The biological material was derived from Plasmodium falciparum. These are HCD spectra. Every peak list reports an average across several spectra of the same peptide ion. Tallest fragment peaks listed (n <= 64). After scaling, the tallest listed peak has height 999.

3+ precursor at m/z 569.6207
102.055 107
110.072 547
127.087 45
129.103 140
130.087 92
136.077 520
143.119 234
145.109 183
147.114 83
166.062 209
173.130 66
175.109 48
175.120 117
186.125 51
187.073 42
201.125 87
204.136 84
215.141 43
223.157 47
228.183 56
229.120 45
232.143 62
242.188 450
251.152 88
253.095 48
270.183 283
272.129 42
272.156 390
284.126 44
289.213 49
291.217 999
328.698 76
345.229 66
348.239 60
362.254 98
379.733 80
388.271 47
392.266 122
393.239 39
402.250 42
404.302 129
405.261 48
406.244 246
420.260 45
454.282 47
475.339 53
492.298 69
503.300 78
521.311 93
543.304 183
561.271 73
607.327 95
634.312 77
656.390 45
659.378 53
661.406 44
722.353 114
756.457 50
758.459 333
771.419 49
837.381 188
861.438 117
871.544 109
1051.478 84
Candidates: {"(+144.10)-SLFDDDVDIHDK(+144.10)": "very high"}
Mods: an iTRAQ 4-plex tag on the N-terminus and an iTRAQ 4-plex tag on K12
Molecular formula: C69[13C]6H115N17[15N]2O26
Calculated mass: 1705.8403 Da
Backbone bonds with an ion: 11 of 11
Ion assignments: 291.217 -> y1 +K(+144.10); 406.244 -> y2 +D; 543.304 -> y3 +H; 272.156 -> y3^2+; 656.390 -> y4 +I; 328.698 -> y4^2+; 771.419 -> y5 +D; 232.143 -> b1 +(+144.10)-S; 345.229 -> b2 +L; 492.298 -> b3 +F; 607.327 -> b4 +D; 722.353 -> b5 +D; 837.381 -> b6 +D; 1051.478 -> b8 +VD; 110.072 -> immonium H; 145.109 -> tag ion